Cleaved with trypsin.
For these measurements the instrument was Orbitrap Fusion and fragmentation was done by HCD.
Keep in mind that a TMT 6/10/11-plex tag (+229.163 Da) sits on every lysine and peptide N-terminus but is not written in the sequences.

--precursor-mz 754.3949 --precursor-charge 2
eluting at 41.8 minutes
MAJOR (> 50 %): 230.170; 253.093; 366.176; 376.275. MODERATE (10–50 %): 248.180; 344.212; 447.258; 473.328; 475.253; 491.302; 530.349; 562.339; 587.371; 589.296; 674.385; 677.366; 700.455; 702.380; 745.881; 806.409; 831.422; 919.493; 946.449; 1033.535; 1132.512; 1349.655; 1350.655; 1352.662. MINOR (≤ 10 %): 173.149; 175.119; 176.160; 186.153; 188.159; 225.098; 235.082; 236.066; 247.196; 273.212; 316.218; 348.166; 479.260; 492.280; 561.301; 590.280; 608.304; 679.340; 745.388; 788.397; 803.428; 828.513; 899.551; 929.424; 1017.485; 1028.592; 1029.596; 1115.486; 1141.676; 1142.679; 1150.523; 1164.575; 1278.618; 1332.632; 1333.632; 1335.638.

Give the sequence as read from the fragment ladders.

A precursor at m/z 754.3949 with charge 2+ means a neutral mass of 1506.775 Da.

y series from the C-terminal end, starting value H2O + H+ (19.018):
y1 376.275: +357.257 = K(+229.16)
y2 491.302: +115.027 = D
y3 562.339: +71.037 = A
y4 677.366: +115.027 = D
y5 806.409: +129.043 = E
y6 919.493: +113.084 = L/I
y7 1033.535: +114.042 = N
y8 1164.575: +131.040 = M
What is left from the last y ion to MH+: 343.21 = N with the terminal +229.16

b series from the N-terminal end, starting value H+ (1.007):
b1 344.212: +343.205 = N with the terminal +229.16
b2 475.253: +131.041 = M
b3 589.296: +114.043 = N
b4 702.380: +113.084 = L/I
b5 831.422: +129.042 = E
b6 946.449: +115.027 = D
b7 1017.485: +71.036 = A
b8 1132.512: +115.027 = D
Spacing between the final b ion and MH+ minus water: 357.26 = K(+229.16)

Matched to NMNLEDADK, 1506.775 Da calc. Caveat: nothing in these steps tells L from I.

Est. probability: 99%
What each peak is: 230.170 whole tag, 316.218 a1, 344.212 b1, 376.275 y1, 447.258 a2, 475.253 b2, 491.302 y2, 561.301 a3, 562.339 y3, 589.296 b3, 674.385 a4, 677.366 y4, 702.380 b4, 745.388 prec-H2O^2, 745.881 prec-NH3^2, 788.397 y5-H2O, 803.428 a5, 806.409 y5, 831.422 b5, 919.493 y6, 929.424 b6-NH3, 946.449 b6, 1017.485 b7, 1033.535 y7, 1115.486 b8-NH3, 1132.512 b8, 1164.575 y8